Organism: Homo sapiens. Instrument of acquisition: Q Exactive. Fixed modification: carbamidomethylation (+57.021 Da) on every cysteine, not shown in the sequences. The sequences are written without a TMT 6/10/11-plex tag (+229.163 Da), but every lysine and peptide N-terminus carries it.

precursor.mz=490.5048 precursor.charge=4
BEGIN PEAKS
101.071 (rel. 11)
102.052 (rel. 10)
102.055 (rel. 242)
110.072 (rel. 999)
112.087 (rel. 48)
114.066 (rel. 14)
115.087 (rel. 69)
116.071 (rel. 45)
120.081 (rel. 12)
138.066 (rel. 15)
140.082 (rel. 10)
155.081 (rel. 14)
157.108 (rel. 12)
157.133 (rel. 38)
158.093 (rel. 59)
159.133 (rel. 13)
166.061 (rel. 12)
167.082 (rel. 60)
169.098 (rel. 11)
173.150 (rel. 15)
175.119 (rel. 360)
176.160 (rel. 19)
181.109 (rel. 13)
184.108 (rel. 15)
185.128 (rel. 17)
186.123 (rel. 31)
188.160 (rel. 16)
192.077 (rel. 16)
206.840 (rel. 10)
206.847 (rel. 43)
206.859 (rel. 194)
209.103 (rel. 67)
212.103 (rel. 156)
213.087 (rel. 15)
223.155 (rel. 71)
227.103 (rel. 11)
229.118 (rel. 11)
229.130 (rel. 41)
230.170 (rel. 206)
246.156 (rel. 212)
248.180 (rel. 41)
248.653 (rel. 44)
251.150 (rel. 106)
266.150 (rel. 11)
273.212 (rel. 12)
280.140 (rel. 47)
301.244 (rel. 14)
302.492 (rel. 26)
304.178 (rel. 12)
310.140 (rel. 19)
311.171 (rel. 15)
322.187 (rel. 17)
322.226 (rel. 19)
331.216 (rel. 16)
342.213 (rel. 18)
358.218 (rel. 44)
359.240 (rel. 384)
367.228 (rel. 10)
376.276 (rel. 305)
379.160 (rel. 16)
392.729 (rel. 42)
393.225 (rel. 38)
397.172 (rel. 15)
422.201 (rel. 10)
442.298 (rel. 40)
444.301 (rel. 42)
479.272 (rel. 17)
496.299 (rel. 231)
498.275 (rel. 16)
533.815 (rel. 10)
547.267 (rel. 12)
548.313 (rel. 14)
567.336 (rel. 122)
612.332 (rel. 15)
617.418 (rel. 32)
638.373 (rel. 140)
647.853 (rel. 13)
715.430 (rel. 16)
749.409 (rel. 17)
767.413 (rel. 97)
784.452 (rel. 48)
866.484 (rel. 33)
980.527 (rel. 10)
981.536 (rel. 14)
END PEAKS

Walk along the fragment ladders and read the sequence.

The precursor ion at m/z 490.5048 carries charge 4+, so its neutral mass is 1957.990 Da.

The y-ion series, read from the C-terminus, with a start of 19.018 (water plus a proton):
y1 175.119: +156.101 = R
y2 246.156: +71.037 = A
y3 359.240: +113.084 = L/I
y4 496.299: +137.059 = H
y5 567.336: +71.037 = A
y6 638.373: +71.037 = A
y7 767.413: +129.040 = E
y8 866.484: +99.071 = V
y9 980.527: +114.043 = N
Mass difference, last y ion to MH+: 978.47 = an open gap

b ladder, starting at 1.007 for a proton, read from the N-terminus:
b1 331.216: +330.209 = T with the terminal +229.16
b2 444.301: +113.085 = L/I
b4 715.430: +271.129 = tentatively D + R, order unknown

b 715.430 plus y 980.527 differs from the neutral mass plus two protons by 264.05 = an open gap

Putting the steps together: TL(271.129 Da)(264.05 Da)NVEAAHLAR. This is not a full sequence. Mass does not tell L from I, so L stands for either.

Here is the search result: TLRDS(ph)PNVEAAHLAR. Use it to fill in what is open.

271.129 Da is RD, whose residues add up to 271.128.
264.05 Da is S(ph)P, whose residues add up to 264.051.
Peptide mass: 1957.994 Da (calculated).

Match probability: 99%
Fragment assignments: 110.072 is imm. H, 359.240 is y3, 175.119 is y1, 102.055 is imm. E, 496.299 is y4, 246.156 is y2, 230.170 is cleaved tag, 212.103 is PN internal, 638.373 is y6, 567.336 is y5, 251.150 is HL internal, 767.413 is y7, 223.155 is HL-CO internal, 209.103 is AH internal, 158.093 is y1-NH3, 112.087 is imm. R-NH3, 784.452 is b5-H3PO4, 280.140 is AAH internal, 358.218 is b4++, 248.653 is y4++, 444.301 is b2, 392.729 is b5-H3PO4++, 229.130 is y2-NH3, 393.225 is AAHL internal, 157.133 is LA-CO internal, 866.484 is y8, 342.213 is y3-NH3, 185.128 is LA internal, 749.409 is y7-H2O, 479.272 is y4-NH3, 322.187 is AHL internal, 498.275 is b7-H3PO4++, 331.216 is b1, 715.430 is b4, 184.108 is PN-CO internal, 311.171 is PNV internal, 612.332 is b9-H3PO4++, 647.853 is b10-H3PO4++, 181.109 is AH-CO internal, 547.267 is b7++, 157.108 is y1-H2O, 229.118 is VE internal, 980.527 is y9